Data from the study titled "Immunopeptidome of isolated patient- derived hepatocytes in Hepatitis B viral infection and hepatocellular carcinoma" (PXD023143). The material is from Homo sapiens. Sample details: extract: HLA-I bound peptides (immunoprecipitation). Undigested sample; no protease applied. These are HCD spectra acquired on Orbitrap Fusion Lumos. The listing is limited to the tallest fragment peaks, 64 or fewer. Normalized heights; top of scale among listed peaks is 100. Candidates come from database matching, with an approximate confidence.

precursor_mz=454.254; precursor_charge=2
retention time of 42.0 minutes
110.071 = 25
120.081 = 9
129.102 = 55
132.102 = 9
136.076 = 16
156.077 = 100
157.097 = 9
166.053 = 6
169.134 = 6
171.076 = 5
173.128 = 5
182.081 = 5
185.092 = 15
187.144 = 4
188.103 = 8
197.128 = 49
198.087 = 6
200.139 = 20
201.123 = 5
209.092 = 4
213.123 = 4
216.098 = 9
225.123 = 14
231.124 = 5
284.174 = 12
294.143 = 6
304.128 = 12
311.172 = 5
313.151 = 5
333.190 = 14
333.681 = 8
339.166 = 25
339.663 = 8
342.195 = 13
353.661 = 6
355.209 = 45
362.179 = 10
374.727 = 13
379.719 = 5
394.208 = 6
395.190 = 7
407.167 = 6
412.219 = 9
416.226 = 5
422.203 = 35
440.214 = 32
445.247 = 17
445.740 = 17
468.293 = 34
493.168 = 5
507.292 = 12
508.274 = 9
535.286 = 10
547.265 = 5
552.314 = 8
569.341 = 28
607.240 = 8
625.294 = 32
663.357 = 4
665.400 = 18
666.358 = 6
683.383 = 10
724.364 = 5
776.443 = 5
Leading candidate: [Gln->pyro-Glu]-QLNTIAKH, probability 99%
Mods: cyclisation to pyroglutamate on the N-terminus
Matched intensity: 61%
Bond coverage: 6 of 7
From protein: Short/branched chain specific acyl-CoA dehydrogenase, mitochondrial (ACADSB, P45954)
Organism: Homo sapiens
Precursor neutral mass: 906.493 Da
Order not fixed by the main ion series: Q1-L2
Interpreted peaks:
110.071 = 25 immonium H
120.081 = 9 unassigned
129.102 = 55 unassigned
132.102 = 9 unassigned
136.076 = 16 unassigned
156.077 = 100 y1
157.097 = 9 unassigned
166.053 = 6 unassigned
169.134 = 6 unassigned
171.076 = 5 unassigned
173.128 = 5 unassigned
182.081 = 5 unassigned
185.092 = 15 unassigned
187.144 = 4 unassigned
188.103 = 8 internal-NT-CO
197.128 = 49 a2
198.087 = 6 internal-NT-H2O
200.139 = 20 internal-AK
201.123 = 5 unassigned
209.092 = 4 unassigned
213.123 = 4 unassigned
216.098 = 9 internal-NT
225.123 = 14 b2
231.124 = 5 unassigned
284.174 = 12 y2
294.143 = 6 unassigned
304.128 = 12 unassigned
311.172 = 5 a3
313.151 = 5 unassigned
333.190 = 14 y6-H2O^2
333.681 = 8 y6-NH3^2
339.166 = 25 b3
339.663 = 8 unassigned
342.195 = 13 y6^2
353.661 = 6 unassigned
355.209 = 45 y3
362.179 = 10 unassigned
374.727 = 13 unassigned
379.719 = 5 unassigned
394.208 = 6 unassigned
395.190 = 7 unassigned
407.167 = 6 unassigned
412.219 = 9 a4
416.226 = 5 unassigned
422.203 = 35 b4-H2O
440.214 = 32 b4
445.247 = 17 precursor-H2O^2
445.740 = 17 precursor-NH3^2
468.293 = 34 y4
493.168 = 5 unassigned
507.292 = 12 unassigned
508.274 = 9 unassigned
535.286 = 10 b5-H2O
547.265 = 5 unassigned
552.314 = 8 y5-NH3
569.341 = 28 y5
607.240 = 8 unassigned
625.294 = 32 unassigned
663.357 = 4 unassigned
665.400 = 18 unassigned
666.358 = 6 y6-NH3
683.383 = 10 y6
724.364 = 5 unassigned
776.443 = 5 unassigned